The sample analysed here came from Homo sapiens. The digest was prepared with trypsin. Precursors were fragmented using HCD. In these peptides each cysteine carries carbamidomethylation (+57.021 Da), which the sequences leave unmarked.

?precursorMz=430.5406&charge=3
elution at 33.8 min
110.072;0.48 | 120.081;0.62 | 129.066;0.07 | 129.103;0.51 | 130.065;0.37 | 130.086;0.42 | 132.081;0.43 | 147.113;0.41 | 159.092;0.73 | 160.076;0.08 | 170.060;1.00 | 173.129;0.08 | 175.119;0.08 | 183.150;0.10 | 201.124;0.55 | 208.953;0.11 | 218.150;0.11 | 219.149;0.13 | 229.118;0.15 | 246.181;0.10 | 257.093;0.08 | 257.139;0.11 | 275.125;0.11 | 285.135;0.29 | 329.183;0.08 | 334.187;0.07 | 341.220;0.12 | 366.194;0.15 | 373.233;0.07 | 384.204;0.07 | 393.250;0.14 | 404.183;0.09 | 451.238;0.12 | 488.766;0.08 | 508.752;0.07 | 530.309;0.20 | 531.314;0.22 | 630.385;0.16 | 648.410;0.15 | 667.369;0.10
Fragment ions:
y1	147.113
y2	246.181
y3	393.250
y4	530.309
y5	667.369
y5²⁺	334.187
y7²⁺	451.238
y8²⁺	508.752
y1-H2O	129.103
y1-NH3	130.086
int HFV	384.204
imm. H	110.072
imm. F	120.081
imm. W	159.092
Peptide call: WSN(deam)SFHHFVK
Probability: 0.99
Mods: deamidation on N3 | Formula: C62H80N16O15 | Calculated monoisotopic mass: 1288.5989 Da | Intensity explained: 45% | Bond coverage: 7 of 9 | Observed mass: 1288.600 Da | Stretches of unproven order: W1-S2, S4-F5